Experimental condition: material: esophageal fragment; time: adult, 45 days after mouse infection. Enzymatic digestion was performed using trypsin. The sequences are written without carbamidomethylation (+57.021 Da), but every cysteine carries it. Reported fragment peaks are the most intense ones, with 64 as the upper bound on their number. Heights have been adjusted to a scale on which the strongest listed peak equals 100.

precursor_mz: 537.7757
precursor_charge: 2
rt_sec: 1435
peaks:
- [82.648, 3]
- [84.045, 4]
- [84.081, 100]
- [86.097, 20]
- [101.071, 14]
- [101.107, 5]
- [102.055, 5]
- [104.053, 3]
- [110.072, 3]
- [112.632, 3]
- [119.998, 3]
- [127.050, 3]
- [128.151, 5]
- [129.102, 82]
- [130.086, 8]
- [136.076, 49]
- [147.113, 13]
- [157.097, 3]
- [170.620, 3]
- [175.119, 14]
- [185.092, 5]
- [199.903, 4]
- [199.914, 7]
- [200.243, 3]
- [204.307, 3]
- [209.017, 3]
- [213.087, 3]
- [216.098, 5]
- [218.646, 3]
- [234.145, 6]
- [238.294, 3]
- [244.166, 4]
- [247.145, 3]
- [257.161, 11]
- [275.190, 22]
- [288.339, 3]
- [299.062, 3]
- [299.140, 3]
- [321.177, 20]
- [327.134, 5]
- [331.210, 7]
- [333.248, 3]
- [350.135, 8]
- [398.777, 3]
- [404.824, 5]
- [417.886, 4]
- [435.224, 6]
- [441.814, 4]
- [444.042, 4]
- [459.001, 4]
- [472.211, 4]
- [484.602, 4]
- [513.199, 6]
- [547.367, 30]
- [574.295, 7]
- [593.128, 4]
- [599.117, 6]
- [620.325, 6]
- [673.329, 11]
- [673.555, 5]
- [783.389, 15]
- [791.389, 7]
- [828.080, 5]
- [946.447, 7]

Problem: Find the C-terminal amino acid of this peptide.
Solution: Lysine (K).

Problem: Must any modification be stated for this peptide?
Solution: No reportable modification.

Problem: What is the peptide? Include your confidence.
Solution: KYYADISSK, 99%

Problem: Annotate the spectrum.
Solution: 84.081 -> K-NH3 immonium | 129.102 -> y1-H2O | 136.076 -> Y immonium | 86.097 -> L/I immonium | 321.177 -> y3 | 783.389 -> y7 | 147.113 -> y1 | 130.086 -> y1-NH3 | 350.135 -> internal YAD | 946.447 -> y8 | 620.325 -> y6 | 513.199 -> internal YYAD | 234.145 -> y2 | 101.107 -> a1

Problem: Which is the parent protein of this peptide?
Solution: Serine protease 2 (SP2, V5UMR3), residues 422 to 430 (shared; other genes: 1).